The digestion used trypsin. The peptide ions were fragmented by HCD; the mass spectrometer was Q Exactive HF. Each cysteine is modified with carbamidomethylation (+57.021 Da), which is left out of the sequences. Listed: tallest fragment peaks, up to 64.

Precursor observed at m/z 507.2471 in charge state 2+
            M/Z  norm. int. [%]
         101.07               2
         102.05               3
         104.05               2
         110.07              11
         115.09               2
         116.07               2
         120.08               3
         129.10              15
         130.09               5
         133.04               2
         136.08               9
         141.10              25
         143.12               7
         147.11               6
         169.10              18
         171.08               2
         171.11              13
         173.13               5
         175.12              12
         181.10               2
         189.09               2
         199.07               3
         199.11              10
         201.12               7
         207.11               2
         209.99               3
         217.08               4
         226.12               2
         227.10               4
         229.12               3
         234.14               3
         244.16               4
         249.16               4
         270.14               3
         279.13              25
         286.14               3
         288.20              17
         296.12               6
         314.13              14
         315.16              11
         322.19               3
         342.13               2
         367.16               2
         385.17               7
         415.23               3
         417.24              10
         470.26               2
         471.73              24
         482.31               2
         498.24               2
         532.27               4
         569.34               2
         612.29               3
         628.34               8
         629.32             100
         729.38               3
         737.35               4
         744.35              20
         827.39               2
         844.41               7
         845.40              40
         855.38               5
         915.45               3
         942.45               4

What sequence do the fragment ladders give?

In neutral form, the 2+ precursor at m/z 507.2471 has a mass of 1012.480 Da.

Beginning at water plus a proton (19.018), read the y ions from the C-terminus:
y1 175.12: +156.10 = R
y2 288.20: +113.08 = L/I
y3 417.24: +129.04 = E
y4 532.27: +115.03 = D
y5 629.32: +97.05 = P
y6 744.35: +115.03 = D
y7 845.40: +101.05 = T
y8 942.45: +97.05 = P
From: last y ion; to: whole peptide (MH+); difference: 71.04 = A

b ladder, read from the N-terminal end, beginning with a proton (1.007):
b2 169.10: +168.09 = a gap that could be A + P
b3 270.14: +101.04 = T
b4 385.17: +115.03 = D

Calculated mass 1012.483 Da; matched peptide APTDPDEIR. Note that the steps do not separate L from I.

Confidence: high
Annotation: imm E = 102.05; a2 = 141.10; b2 = 169.10; int. PT-CO = 171.11; y1 = 175.12; int. PT-H2O = 181.10; int. TD-CO = 189.09; int. TD-H2O = 199.07; int. PT = 199.11; int. TD = 217.08; b3 = 270.14; y2 = 288.20; int. PTD-H2O = 296.12; int. PTD = 314.13; y5++ = 315.16; int. PDE = 342.13; b4-H2O = 367.16; b4 = 385.17; y3 = 417.24; y8++ = 471.73; precursor-H2O++ = 498.24; y4 = 532.27; y5-NH3 = 612.29; y5 = 629.32; y6 = 744.35; y7-H2O = 827.39; y7 = 845.40; y8 = 942.45